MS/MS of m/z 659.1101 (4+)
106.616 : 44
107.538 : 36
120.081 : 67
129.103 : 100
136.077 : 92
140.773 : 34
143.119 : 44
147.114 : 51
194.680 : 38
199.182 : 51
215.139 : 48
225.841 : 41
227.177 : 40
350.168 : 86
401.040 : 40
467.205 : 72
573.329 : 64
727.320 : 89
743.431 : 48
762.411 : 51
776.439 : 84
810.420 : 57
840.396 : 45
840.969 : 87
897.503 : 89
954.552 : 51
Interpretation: SHQNPYIIELYEKFLGKPLSEK
ID confidence: 0.90
PTMs: none | Calculated mass: 2632.3901 Da | Share of listed intensity explained: 60% | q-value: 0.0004 | Protein match: NADH:ubiquinone oxidoreductase (C3Y92_00840, A0A4V0YQC9) | Protein positions: 549-570 | Neutral mass: 2632.411 Da | Order taken from the database: S1-N4, P5-Y6, L10-K17, P18-E21
Fragment ions:
106.616 : 44 (?)
107.538 : 36 (?)
120.081 : 67 (imm. F)
129.103 : 100 (y1-H2O)
136.077 : 92 (imm. Y)
140.773 : 34 (?)
143.119 : 44 (?)
147.114 : 51 (y1)
194.680 : 38 (?)
199.182 : 51 (II-CO internal)
215.139 : 48 (?)
225.841 : 41 (?)
227.177 : 40 (II internal)
350.168 : 86 (?)
401.040 : 40 (?)
467.205 : 72 (b4)
573.329 : 64 (y5)
727.320 : 89 (b6)
743.431 : 48 (?)
762.411 : 51 (?)
776.439 : 84 (y13++)
810.420 : 57 (?)
840.396 : 45 (b7)
840.969 : 87 (y14++)
897.503 : 89 (y15++)
954.552 : 51 (?)

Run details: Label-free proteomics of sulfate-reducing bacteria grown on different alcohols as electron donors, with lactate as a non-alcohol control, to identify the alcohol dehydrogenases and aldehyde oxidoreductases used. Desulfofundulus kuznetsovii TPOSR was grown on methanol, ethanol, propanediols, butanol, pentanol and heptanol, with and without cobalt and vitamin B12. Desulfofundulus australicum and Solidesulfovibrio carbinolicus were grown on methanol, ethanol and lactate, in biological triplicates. Recorded for this sample: material: cells; genotype: wild type; treatment: electron donor: methanol; dose: 20 mM; medium: sulfate basal medium with cobalt and vitamin B12; time: mid-exponential phase. Protein digestion was performed with trypsin. The fragmentation method was HCD, and the measurements were made on Orbitrap Exploris 480.